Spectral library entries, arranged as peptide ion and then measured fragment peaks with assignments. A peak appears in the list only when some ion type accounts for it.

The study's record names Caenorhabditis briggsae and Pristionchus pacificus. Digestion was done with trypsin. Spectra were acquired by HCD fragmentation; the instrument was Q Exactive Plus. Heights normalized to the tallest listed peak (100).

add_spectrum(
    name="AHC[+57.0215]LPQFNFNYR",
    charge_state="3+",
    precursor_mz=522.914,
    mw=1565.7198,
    peak_list=[
    (110.072,8,"imm(H)"),
    (120.081,100,"imm(F)"),
    (136.076,13,"imm(Y)"),
    (175.119,17,"y1+"),
    (209.103,22,"b2+"),
    (226.119,23,"int PQ"),
    (262.119,8,"int FN"),
    (290.140,10,"b5++"),
    (338.184,8,"y2+"),
    (369.134,28,"b3+"),
    (452.226,20,"y3+"),
    (482.219,66,"b4+"),
    (579.268,8,"b5+"),
    (599.294,36,"y4+"),
    (696.308,11,"y5-NH3+"),
    (707.328,25,"b6+"),
    (713.337,49,"y5+"),
    (843.380,10,"y6-NH3+"),
    (860.405,36,"y6+")
]
)
Match probability: 99%

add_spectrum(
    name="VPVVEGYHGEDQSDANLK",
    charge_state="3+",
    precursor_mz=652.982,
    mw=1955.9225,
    peak_list=[
    (147.113,9,"y1+"),
    (169.134,38,"a2+"),
    (197.129,39,"b2+"),
    (260.197,4,"y2+"),
    (296.197,12,"b3+"),
    (445.277,8,"y4+"),
    (607.276,8,"y11++"),
    (619.959,100,"y17+++"),
    (647.331,4,"y6+"),
    (717.318,14,"y13++"),
    (772.830,7,"y14-H2O++"),
    (775.397,4,"y7+"),
    (781.840,22,"y14++"),
    (831.374,67,"y15++"),
    (880.909,50,"y16++"),
    (890.429,6,"y8+"),
    (929.437,25,"y17++"),
    (1076.485,11,"y10+")
]
)
Match probability: 99%

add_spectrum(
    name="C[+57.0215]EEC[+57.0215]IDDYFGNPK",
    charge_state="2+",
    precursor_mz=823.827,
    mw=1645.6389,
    peak_list=[
    (120.081,8,"imm(F)"),
    (129.103,10,"y1-H2O+"),
    (133.043,26,"a1+"),
    (136.076,5,"imm(Y)"),
    (147.113,6,"y1+"),
    (226.156,6,"y2-H2O+"),
    (244.166,55,"y2+"),
    (262.086,67,"a2+"),
    (272.070,12,"b2-H2O+"),
    (290.081,100,"b2+"),
    (358.209,9,"y3+"),
    (391.127,5,"a3+"),
    (398.204,6,"y4-NH3+"),
    (401.113,11,"b3-H2O+"),
    (415.231,29,"y4+"),
    (419.124,63,"b3+"),
    (561.141,5,"b4-H2O+"),
    (562.301,20,"y5+"),
    (579.154,22,"b4+"),
    (725.362,22,"y6+"),
    (840.390,22,"y7+"),
    (955.416,81,"y8+"),
    (1068.505,41,"y9+"),
    (1228.530,46,"y10+"),
    (1339.565,7,"y11-H2O+"),
    (1357.576,46,"y11+")
]
)
Match probability: 99%

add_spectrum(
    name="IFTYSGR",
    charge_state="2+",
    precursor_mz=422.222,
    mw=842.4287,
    peak_list=[
    (86.097,100,"imm(L/I)"),
    (120.081,69,"imm(F)"),
    (136.076,18,"imm(Y)"),
    (175.119,5,"y1+"),
    (233.165,53,"a2+"),
    (249.125,2,"int FT"),
    (261.160,10,"b2+"),
    (319.173,3,"y3+"),
    (356.675,5,"y6-H2O++"),
    (413.215,3,"parent-H2O++"),
    (482.236,7,"y4+"),
    (583.283,35,"y5+"),
    (712.343,5,"y6-H2O+"),
    (730.353,10,"y6+")
]
)
Match probability: 98%

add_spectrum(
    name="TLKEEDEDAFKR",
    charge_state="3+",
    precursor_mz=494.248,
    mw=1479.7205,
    peak_list=[
    (120.081,8,"imm(F)"),
    (175.119,17,"y1+"),
    (187.144,100,"a2+"),
    (215.139,15,"b2+"),
    (225.645,5,"y3++"),
    (261.163,22,"y4++"),
    (303.214,9,"y2+"),
    (318.677,13,"y5++"),
    (374.192,11,"y6-H2O++"),
    (383.198,9,"y6++"),
    (422.871,30,"y10+++"),
    (440.715,5,"y7++"),
    (450.282,16,"y3+"),
    (460.566,8,"y11+++"),
    (488.245,9,"parent-H2O+++"),
    (502.216,6,"int KEED"),
    (505.233,7,"y8++"),
    (521.321,16,"y4+"),
    (560.749,17,"y9-H2O++"),
    (569.754,21,"y9++"),
    (624.796,7,"y10-H2O++"),
    (625.292,11,"y10-NH3++"),
    (633.802,83,"y10++"),
    (636.348,14,"y5+"),
    (690.345,6,"y11++"),
    (716.347,8,"b6+"),
    (765.389,6,"y6+"),
    (880.416,5,"y7+"),
    (960.420,5,"b8+"),
    (1009.460,5,"y8+"),
    (1138.505,6,"y9+")
]
)
Match probability: 99%